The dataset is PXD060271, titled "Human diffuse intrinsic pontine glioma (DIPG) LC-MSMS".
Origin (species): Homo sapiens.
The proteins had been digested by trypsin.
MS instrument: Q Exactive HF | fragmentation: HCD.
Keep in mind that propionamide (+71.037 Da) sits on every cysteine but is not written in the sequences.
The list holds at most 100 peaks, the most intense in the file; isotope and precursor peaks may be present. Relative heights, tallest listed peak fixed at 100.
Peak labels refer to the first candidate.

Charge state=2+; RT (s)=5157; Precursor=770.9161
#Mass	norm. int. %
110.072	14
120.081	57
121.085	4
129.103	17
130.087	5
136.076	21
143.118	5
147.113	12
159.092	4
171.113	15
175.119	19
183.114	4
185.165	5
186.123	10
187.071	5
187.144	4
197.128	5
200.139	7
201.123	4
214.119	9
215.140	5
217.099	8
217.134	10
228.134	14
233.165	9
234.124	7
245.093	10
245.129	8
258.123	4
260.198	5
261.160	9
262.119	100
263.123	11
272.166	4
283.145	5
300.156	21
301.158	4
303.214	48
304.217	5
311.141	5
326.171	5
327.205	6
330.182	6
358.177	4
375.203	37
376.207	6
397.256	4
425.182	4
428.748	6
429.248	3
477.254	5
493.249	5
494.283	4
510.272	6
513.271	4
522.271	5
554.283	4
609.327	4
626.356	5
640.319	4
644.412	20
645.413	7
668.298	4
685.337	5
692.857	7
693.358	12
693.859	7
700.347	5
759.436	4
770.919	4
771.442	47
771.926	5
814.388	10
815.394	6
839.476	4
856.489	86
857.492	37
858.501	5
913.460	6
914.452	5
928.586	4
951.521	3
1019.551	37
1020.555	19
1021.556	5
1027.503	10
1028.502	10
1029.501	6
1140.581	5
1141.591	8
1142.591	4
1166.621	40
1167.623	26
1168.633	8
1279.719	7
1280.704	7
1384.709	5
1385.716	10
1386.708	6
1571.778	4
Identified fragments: 175.119 is y1; 303.214 is y2; 644.412 is y5; 759.436 is y6; 856.489 is y7; 428.748 is y7 2+; 1019.551 is y8; 1166.621 is y9; 262.119 is b2; 375.203 is b3; 522.271 is b4; 685.337 is b5; 245.093 is b2-NH3; 358.177 is b3-NH3; 234.124 is a2; 200.139 is int NI-CO; 228.134 is int NI; 233.165 is int IF-CO; 261.160 is int IF; 283.145 is int FY-CO; 311.141 is int FY; 326.171 is int PDL; 554.283 is int PDLID; 120.081 is imm. F; 136.076 is imm. Y; 121.085 is imm. F M+1; 263.123 is b2 M+1; 304.217 is y2 M+1; 376.207 is b3 M+1; 429.248 is y7 2+ M+1; 645.413 is y5 M+1; 857.492 is y7 M+1; 858.501 is y7 M+2; 1020.555 is y8 M+1; 1021.556 is y8 M+2; 1167.623 is y9 M+1; 1168.633 is y9 M+2
Leading candidate: FNIFYPDLIDKR 0.99
PTMs: none
Precursor mass error: +5.9 ppm
Matched intensity: 61%
Bonds covered: 8 of 11
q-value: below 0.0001
From protein: Splicing factor Cactin (CACTIN, Q8WUQ7)
Position in protein: 678-689
Precursor neutral mass: 1539.818 Da
Residues whose order the peaks leave open: F1-N2, L8-D10